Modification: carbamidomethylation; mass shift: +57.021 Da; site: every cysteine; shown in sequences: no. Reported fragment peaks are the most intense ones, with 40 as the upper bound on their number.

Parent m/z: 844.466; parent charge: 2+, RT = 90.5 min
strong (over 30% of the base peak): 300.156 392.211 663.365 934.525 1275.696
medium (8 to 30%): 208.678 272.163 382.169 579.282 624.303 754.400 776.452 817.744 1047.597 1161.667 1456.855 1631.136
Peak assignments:
* 272.163 = a3
* 300.156 = b3
* 392.211 = y4
* 624.303 = b6-NH3
* 663.365 = y6
* 754.400 = b7
* 776.452 = y7
* 934.525 = y9
* 1047.597 = y10
* 1161.667 = y11
* 1275.696 = y12
Candidates:
  ADLINNLGTIAK(lac)SGTK: more likely than not
Precursor neutral mass: 1686.917 Da

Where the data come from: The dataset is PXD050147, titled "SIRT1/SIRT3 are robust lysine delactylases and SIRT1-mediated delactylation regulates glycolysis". Source organism: Homo sapiens. Experimental condition: strain: HepG2; material: cells; health: hepatoblastoma; genotype: SIRT1 knockout; extract: lysine lactylation peptide enrichment (pan anti-Kla). Proteins were subjected to digestion with trypsin. Spectra were recorded on Q Exactive HF using HCD fragmentation.